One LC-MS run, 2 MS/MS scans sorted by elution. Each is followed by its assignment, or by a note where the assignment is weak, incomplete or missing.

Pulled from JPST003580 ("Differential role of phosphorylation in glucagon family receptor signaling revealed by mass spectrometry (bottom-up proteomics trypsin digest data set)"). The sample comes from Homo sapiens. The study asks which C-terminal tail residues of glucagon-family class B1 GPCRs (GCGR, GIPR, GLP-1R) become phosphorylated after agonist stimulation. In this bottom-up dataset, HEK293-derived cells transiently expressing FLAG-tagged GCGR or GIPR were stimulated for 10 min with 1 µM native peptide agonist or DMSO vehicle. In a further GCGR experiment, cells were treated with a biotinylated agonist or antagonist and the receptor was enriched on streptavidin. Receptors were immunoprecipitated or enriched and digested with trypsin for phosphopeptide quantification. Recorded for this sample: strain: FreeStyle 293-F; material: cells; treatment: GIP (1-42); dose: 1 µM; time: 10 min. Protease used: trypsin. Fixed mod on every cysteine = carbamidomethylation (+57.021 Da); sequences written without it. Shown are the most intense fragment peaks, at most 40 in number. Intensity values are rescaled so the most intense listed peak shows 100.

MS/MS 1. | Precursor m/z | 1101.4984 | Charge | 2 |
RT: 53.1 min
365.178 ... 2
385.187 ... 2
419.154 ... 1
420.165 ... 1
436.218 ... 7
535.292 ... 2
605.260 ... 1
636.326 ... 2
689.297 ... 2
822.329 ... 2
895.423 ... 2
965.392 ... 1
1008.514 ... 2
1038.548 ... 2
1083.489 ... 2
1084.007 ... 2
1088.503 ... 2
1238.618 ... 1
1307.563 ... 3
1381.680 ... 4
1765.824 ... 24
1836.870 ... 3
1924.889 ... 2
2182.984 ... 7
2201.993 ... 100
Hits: no reliable match
Precursor neutral mass: 2200.982 Da

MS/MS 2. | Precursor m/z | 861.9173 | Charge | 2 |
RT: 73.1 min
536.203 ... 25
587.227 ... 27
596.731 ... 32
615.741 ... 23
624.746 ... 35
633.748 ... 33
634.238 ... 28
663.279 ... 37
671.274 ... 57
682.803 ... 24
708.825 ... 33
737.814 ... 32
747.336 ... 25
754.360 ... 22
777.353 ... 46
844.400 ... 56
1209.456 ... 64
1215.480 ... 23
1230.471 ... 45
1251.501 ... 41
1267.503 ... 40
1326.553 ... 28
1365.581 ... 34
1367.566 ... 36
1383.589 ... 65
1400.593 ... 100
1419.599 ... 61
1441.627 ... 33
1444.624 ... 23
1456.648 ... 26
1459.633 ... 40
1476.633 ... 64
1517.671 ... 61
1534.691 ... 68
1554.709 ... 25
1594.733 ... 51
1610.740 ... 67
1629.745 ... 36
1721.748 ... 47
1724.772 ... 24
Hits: not identified
Precursor neutral mass: 1721.820 Da